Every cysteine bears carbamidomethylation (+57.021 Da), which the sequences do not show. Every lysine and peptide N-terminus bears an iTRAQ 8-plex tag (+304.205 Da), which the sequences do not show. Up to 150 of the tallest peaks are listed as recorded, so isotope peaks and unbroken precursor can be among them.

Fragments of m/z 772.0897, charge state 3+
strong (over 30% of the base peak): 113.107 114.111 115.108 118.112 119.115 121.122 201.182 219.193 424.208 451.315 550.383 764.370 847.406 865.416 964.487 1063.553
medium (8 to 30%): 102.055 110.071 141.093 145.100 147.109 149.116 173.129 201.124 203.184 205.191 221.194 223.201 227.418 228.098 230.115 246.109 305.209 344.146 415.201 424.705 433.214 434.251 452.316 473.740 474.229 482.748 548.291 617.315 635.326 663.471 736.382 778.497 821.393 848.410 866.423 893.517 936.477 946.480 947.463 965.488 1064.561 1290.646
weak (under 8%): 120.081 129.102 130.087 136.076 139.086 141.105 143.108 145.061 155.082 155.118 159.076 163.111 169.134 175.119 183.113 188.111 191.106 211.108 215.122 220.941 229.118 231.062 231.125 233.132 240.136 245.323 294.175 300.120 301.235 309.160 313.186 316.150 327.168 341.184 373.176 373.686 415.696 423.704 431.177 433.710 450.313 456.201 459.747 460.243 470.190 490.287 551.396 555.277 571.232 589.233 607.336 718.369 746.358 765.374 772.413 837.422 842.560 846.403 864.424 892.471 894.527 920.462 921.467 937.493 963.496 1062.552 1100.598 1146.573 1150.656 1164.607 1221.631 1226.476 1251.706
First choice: ENSETVVTGSLDDLVK (99%)
PTMs: only the fixed ones
Molecular formula: C85[13C]14H168N24[15N]2O36
Monoisotopic mass: 2313.2525 Da
Precursor mass error: -2.3 ppm
Bond coverage: 14 of 15
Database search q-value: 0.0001
Precursor neutral mass: 2313.247 Da
Order taken from the database: S10-L11
Annotated peaks:
102.055,immonium E
113.107,reporter ion
114.111,reporter ion
115.108,reporter ion
118.112,reporter ion
119.115,reporter ion
121.122,reporter ion
145.061,GS internal
159.076,TG internal
173.129,TV-CO internal
183.113,TV-H2O internal
201.124,TV internal
228.098,TGS-H2O internal
229.118,LD internal
231.062,DD internal
246.109,TGS internal
305.209,whole tag
316.150,SLD internal
344.146,LDD internal
431.177,SLDD internal
434.251,b1
451.315,y1
452.316,y1 isotope
548.291,b2
550.383,y2
607.336,a3
617.315,b3-H2O
635.326,b3
663.471,y3
746.358,b4-H2O
764.370,b4
765.374,b4 isotope
778.497,y4
837.422,a5
847.406,b5-H2O
848.410,b5-H2O isotope
865.416,b5
866.423,b5 isotope
893.517,y5
894.527,y5 isotope
946.480,b6-H2O
947.463,b6-NH3
964.487,b6
965.488,b6 isotope
1063.553,b7
1064.561,b7 isotope
1146.573,b8-H2O
1150.656,y8
1164.607,b8
1221.631,b9
1251.706,y9
1290.646,b10-H2O

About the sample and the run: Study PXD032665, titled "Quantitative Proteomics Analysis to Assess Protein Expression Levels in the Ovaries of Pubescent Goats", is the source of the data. The sample originates from Capra hircus. Conditions of this sample: strain: Anhui white goat; material: ovary; itraq mix: prepubertal and pubertal ovaries. The digest was prepared with trypsin. The instrument in this experiment was Q Exactive HF.